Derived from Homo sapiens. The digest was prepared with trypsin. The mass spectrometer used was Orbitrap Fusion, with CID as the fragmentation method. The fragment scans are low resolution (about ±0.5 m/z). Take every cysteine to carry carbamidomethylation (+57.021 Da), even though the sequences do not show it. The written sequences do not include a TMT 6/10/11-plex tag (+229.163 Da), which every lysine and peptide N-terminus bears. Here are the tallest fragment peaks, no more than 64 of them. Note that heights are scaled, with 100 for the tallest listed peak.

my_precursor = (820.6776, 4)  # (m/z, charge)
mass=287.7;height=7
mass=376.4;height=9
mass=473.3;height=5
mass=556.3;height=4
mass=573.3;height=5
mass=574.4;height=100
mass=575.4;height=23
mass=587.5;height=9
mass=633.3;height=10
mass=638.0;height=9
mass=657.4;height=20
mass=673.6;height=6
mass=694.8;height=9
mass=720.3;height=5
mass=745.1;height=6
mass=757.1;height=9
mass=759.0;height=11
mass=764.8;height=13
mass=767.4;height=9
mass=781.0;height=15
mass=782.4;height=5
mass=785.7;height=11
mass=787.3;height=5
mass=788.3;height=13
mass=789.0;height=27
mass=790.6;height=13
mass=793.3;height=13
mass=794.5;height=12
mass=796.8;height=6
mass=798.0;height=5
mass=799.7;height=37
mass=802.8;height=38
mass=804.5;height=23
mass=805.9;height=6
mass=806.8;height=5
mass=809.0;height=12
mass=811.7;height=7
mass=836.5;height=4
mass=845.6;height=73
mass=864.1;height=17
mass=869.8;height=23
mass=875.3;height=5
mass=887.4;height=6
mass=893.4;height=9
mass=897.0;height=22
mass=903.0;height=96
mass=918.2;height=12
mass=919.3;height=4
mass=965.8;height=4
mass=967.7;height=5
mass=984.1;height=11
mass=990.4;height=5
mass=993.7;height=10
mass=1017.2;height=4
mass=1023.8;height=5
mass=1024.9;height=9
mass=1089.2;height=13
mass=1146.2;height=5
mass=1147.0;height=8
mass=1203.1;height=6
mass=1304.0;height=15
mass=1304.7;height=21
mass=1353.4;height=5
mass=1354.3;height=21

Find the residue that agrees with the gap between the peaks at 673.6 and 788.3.
That is a gap of 114.7, so it matches aspartate (D) (residue mass 115.0).

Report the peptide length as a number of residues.
Residues: 24.

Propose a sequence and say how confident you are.
SKLESGLTNGDEPM(ox)DQDLSDVPTK
Match confidence: confident

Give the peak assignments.
m/z 287.7: y3^2+
m/z 376.4: y1
m/z 556.3: y3-H2O
m/z 574.4: y3
m/z 575.4: y3 13C
m/z 587.5: b7^2+
m/z 638.0: b8^2+
m/z 657.4: b2-NH3
m/z 673.6: y4
m/z 694.8: b9^2+
m/z 781.0: b11^2+
m/z 788.3: y5
m/z 836.5: b12-H2O^2+
m/z 845.6: b12^2+
m/z 918.2: y14^2+
m/z 967.7: b14^2+
m/z 1024.9: b15^2+
m/z 1089.2: b16^2+
m/z 1147.0: b17^2+
m/z 1203.1: b18^2+
m/z 1304.0: y22^2+ or b20^2+

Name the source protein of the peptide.
Cleavage and polyadenylation specificity factor subunit 2 (CPSF2, Q9P2I0), residues 498 to 521.

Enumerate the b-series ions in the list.
b7, b8, b9, b11, b12, b14, b15, b16, b17 and b18.

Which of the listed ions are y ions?
y1, y3, y4, y5 and y14.